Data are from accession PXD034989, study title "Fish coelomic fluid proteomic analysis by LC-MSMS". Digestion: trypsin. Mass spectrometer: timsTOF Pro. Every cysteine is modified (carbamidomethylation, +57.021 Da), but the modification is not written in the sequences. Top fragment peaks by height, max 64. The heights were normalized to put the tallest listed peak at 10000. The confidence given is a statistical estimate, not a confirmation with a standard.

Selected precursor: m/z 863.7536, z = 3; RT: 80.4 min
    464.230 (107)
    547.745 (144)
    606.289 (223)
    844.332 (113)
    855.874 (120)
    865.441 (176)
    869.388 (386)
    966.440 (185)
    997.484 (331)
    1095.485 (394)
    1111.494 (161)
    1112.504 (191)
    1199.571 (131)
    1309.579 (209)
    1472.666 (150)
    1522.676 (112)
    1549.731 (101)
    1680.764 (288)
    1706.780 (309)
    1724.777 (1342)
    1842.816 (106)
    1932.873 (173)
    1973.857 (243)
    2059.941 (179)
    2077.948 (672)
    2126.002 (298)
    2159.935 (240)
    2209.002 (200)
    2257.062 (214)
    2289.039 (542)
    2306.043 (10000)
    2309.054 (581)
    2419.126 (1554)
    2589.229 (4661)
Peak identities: 464.230 y3; 869.388 y6; 997.484 y7; 1112.504 y8; 606.289 y9^2; 2077.948 y16; 2209.002 y17; 2306.043 y18; 2419.126 y19; 2126.002 b18; 2257.062 b19; 1095.485 y8-NH3; 547.745 y8-H2O^2; 855.874 y13-NH3^2; 2059.941 y16-H2O; 2289.039 y18-NH3; 2589.229 p
Hits:
1. GLLPMPRPEEEEVDKEFEMWK 99%
Formula: C116H177N27O36S2
Monoisotopic mass: 2588.2291 Da
Precursor mass error: +3.8 ppm
Share of listed intensity explained: 81%
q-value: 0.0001
From protein: Cystein proteinase inhibitor protein salarin (salarin, Q70SU8)